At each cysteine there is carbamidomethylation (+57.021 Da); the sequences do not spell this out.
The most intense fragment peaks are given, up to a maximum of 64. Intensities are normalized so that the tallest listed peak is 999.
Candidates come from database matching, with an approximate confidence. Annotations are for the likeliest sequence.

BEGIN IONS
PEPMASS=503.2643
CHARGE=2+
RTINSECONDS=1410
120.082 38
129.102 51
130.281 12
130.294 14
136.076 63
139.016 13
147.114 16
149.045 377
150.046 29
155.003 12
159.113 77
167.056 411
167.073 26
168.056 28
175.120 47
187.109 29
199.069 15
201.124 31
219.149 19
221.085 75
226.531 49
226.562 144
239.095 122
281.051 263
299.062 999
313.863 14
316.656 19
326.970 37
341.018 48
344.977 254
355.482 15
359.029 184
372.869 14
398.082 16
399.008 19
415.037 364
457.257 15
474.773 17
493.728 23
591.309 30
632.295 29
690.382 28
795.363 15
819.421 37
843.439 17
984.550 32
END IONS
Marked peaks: {"159.113": "a_2+", "175.120": "y_1+", "187.109": "b_2+", "591.309": "y_5+", "690.382": "y_6+", "819.421": "y_7+"}
Candidates: {"SVEVTVTDR": "probable, 90%"}
Modifications: none | Calculated monoisotopic mass: 1004.5138 Da | Share of listed intensity explained: 6% | Bond coverage: 4 of 8 | Protein match: RlpA-like protein double-psi beta-barrel domain-containing protein (FOMPIDRAFT_160517, S8EI78) | Order taken from the database: S1-V2, T5-D8

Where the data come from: This sample is of Fomitopsis pinicola origin. The protease used was trypsin. Instrument = Orbitrap Exploris 480.